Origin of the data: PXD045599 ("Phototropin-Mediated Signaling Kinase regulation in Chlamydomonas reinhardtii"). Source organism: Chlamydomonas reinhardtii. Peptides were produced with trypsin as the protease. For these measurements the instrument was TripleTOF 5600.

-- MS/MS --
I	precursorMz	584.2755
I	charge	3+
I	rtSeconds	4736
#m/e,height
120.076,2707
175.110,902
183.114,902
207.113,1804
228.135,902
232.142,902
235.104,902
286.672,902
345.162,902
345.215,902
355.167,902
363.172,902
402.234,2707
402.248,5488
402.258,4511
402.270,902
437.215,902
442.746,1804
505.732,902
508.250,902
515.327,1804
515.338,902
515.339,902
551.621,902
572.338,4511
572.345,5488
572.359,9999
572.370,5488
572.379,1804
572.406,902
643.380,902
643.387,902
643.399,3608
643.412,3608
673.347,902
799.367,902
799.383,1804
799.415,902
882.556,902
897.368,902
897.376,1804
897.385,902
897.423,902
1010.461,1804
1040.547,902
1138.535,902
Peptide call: FSQVAS[Phospho]AGS[Phospho]LAGLGLGR (0.85) / FS[Phospho]QVASAGS[Phospho]LAGLGLGR (0.10) / FS[Phospho]QVAS[Phospho]AGSLAGLGLGR (0.05)
PTMs: phosphorylation on S6 and phosphorylation on S9
Elemental formula: C69H117N21O28P2
Calculated monoisotopic mass: 1749.7852 Da
Intensity explained: 25%
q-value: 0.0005
Protein match: Pyruvate kinase (CHLRE_06g280950v5, A0A2K3DPM5)
Protein positions: 489-505
Order not shown by the fragments: F1-S2, V4-L10, G14-L15, G16-R17
Annotation (best match): 207.113 (a2+), 228.135 (int(GLG)), 232.142 (y2+), 235.104 (b2+), 345.162 (b3-H2O+), 363.172 (b3+), 402.248 (y4+), 515.327 (y5+), 551.621 (precursor-H3PO4+++), 572.345 (y6+), 643.387 (y7+), 897.368 (b9-H3PO4+)